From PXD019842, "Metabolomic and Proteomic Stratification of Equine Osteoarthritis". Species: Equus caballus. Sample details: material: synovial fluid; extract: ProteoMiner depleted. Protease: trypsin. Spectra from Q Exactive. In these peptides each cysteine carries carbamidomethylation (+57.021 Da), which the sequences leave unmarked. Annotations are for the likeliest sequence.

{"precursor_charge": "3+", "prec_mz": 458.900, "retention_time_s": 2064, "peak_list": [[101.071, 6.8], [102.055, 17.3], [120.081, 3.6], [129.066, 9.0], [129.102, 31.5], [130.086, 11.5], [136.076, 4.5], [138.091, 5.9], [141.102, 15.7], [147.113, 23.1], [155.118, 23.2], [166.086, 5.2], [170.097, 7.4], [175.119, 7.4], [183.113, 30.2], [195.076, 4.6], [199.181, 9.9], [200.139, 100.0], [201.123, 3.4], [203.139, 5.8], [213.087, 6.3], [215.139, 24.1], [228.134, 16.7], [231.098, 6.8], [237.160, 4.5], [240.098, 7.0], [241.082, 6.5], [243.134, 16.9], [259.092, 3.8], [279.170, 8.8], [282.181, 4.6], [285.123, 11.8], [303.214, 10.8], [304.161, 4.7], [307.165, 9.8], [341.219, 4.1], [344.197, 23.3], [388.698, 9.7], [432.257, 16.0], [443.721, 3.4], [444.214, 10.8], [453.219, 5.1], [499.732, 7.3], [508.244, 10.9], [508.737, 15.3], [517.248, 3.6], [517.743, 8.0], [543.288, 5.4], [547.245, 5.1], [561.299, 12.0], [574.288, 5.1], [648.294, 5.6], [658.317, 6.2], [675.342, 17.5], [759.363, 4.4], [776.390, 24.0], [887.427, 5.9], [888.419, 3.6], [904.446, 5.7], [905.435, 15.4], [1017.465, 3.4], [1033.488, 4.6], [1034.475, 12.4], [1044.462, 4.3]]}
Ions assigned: 147.113 -> y1 +K, 303.214 -> y2 +R, 432.257 -> y3 +E, 561.299 -> y4 +E, 675.342 -> y5 +N, 776.390 -> y6 +T, 388.698 -> y6 2+, 905.435 -> y7 +Q(deam), 453.219 -> y7 2+, 1034.475 -> y8 +E, 517.743 -> y8 2+, 574.288 -> y9 2+ +I, 228.134 -> b2 +NL, 341.219 -> b3 +I, 129.102 -> y1-H2O, 130.086 -> y1-NH3, 543.288 -> y4-H2O, 658.317 -> y5-NH3, 759.363 -> y6-NH3, 887.427 -> y7-H2O, 444.214 -> y7-H2O 2+, 508.737 -> y8-H2O 2+, 200.139 -> a2, 213.087 -> internal Q(deam)T-H2O, 215.139 -> internal IE-CO, 231.098 -> internal Q(deam)T, 241.082 -> internal EQ(deam)-H2O, 243.134 -> internal IE, 259.092 -> internal EQ(deam), 102.055 -> immonium E
Sequence: NLIEQ(deam)TNEERK [99%]
PTMs: deamidation on Q5 | Calculated mass: 1373.6787 Da | Share of listed intensity explained: 62% | Bond coverage: 9 of 10 | Organism: Equus caballus | Neutral mass: 1373.678 Da | Order not fixed by the main ion series: N1-L2